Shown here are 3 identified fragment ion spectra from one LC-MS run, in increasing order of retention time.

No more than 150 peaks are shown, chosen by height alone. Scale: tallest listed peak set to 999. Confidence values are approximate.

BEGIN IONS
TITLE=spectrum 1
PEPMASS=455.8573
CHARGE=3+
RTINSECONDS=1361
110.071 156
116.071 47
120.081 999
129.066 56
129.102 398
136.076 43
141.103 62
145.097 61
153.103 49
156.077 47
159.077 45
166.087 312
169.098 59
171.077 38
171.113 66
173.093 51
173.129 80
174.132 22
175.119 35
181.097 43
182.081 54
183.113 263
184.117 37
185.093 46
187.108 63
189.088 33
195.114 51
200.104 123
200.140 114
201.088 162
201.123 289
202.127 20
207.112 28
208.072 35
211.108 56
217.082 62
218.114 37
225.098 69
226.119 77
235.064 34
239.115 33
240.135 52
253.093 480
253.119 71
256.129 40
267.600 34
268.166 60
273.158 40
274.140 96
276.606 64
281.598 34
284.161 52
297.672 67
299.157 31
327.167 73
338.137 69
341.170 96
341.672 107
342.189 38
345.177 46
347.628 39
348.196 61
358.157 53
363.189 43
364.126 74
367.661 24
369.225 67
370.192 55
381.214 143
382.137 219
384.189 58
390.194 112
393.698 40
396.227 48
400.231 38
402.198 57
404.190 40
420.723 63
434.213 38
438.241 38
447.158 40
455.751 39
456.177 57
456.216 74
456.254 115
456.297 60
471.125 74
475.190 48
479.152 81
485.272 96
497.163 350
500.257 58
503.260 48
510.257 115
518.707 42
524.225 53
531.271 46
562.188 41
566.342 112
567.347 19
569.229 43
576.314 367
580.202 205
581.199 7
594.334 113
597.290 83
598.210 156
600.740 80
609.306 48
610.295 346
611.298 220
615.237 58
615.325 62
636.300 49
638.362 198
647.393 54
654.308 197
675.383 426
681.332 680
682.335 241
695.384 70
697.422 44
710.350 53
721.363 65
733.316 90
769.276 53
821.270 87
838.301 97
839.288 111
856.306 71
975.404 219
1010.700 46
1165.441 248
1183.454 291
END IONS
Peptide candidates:
1) DHEDTNGSKESF, probability 99%
Bonds covered: 9 of 11
Explained peaks: imm H 110.071, imm F 120.081, y1 166.087, a2 225.098, b2 253.093, y2 253.119, int(GSK) 273.158, int(SKE-H2O) 327.167, int(SKE) 345.177, b6-H2O^2 347.628, b3-H2O 364.126, b3 382.137, int(GSKE) 402.198, b4-H2O 479.152, b4 497.163, y4 510.257, b5-H2O 580.202, b5-H2O isotope 581.199, y5 597.290, b5 598.210, b11^2 600.740, y6-H2O 636.300, y6 654.308, b7 769.276, b8-H2O 838.301, b8-NH3 839.288, b8 856.306, b11-NH3 1183.454

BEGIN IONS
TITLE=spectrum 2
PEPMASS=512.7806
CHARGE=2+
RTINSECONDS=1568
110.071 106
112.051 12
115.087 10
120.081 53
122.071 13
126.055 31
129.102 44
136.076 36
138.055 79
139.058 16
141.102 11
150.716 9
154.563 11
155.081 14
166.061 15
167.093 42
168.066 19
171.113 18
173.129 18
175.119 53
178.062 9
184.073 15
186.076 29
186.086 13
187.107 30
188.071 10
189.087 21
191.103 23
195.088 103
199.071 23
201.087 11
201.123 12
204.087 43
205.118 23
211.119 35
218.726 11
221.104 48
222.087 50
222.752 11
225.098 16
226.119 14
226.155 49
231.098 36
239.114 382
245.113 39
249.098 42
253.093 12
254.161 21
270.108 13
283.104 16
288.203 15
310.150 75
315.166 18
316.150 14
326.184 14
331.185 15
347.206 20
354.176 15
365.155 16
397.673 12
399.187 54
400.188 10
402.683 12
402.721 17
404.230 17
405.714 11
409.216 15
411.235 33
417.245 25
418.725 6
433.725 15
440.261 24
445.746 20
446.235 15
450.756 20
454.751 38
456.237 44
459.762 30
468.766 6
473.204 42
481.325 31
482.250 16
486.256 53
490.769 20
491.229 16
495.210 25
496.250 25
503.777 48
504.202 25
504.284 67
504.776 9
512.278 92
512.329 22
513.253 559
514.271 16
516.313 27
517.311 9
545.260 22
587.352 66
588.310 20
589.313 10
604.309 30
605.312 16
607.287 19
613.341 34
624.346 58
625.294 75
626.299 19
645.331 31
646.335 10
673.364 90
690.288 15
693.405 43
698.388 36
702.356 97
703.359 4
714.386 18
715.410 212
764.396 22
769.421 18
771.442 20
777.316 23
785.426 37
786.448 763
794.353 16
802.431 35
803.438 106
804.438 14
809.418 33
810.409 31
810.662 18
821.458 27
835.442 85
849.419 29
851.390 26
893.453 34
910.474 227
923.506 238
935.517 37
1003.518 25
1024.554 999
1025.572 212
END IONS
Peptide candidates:
1) THAQAVERI, probability 99%
Bonds covered: 8 of 8
Explained peaks: imm H 110.071, a2 211.119, b2-H2O 221.104, b2 239.114, y2 288.203, b3 310.150, y3 417.245, precursor-H2O^2 503.777, y4 516.313, y5 587.352, y6-NH3 698.388, y6 715.410, y7-NH3 769.421, y7 786.448, b8 893.453, y8 923.506, precursor 1024.554
Another precursor seems to contribute: RPKVPDQSV/2 at m/z 513.29, with y2 205.118, b2 254.161, b4 481.325, y5 545.260, b6 693.405, b7 821.458

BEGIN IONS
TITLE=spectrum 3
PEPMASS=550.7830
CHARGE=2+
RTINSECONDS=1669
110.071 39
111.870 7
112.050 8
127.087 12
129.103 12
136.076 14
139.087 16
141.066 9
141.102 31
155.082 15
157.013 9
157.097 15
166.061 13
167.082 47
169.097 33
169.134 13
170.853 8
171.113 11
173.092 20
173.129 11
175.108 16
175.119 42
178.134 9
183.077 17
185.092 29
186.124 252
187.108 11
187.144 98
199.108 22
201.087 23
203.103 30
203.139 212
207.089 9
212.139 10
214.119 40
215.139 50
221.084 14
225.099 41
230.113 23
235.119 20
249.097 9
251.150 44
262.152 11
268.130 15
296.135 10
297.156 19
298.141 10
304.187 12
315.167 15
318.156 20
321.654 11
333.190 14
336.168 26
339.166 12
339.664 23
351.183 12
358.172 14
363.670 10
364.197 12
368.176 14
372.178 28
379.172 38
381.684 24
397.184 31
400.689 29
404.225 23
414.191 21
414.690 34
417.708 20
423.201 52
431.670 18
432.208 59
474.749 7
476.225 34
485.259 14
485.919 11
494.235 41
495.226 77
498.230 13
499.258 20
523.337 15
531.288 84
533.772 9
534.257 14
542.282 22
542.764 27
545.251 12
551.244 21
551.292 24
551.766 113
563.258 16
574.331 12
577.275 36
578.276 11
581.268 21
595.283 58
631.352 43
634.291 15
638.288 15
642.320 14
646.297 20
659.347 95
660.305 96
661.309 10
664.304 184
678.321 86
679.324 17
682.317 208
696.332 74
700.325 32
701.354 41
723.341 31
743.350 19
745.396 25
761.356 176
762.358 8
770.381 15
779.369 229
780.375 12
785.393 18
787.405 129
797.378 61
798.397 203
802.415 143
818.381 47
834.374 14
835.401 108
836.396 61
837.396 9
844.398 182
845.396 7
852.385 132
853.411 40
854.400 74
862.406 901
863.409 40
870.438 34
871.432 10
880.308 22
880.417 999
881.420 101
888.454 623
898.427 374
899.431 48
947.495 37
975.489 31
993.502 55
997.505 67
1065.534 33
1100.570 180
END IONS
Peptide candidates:
1) TPHSATTTTLA, probability 99%
Bonds covered: 8 of 10
Explained peaks: imm H 110.071, a2 171.113, b2 199.108, y2 203.139, int(HSA) 296.135, y3 304.187, b3-H2O 318.156, b3 336.168, b7-H2O^2 339.664, int(HSAT) 397.184, b4 423.201, b5-H2O 476.225, b5 494.235, b6-H2O 577.275, b6-H2O isotope 578.276, b6 595.283, b7-H2O 678.321, b7-H2O isotope 679.324, b7 696.332, b8-H2O 779.369, b8-H2O isotope 780.375, b8 797.378, a9 870.438, b9-H2O 880.417, b9-H2O isotope 881.420, b9 898.427, b9 isotope 899.431, b10-H2O 993.502

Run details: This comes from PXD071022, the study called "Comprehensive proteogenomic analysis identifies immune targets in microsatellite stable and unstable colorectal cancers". The sample derives from Homo sapiens. Recorded for this sample: material: primary tumor tissue (colon); clinical group: colorectal adenocarcinoma; extract: HLA class I peptides (W6/32 immunoprecipitation). The peptides were measured without protease digestion. MS used: Orbitrap Ascend.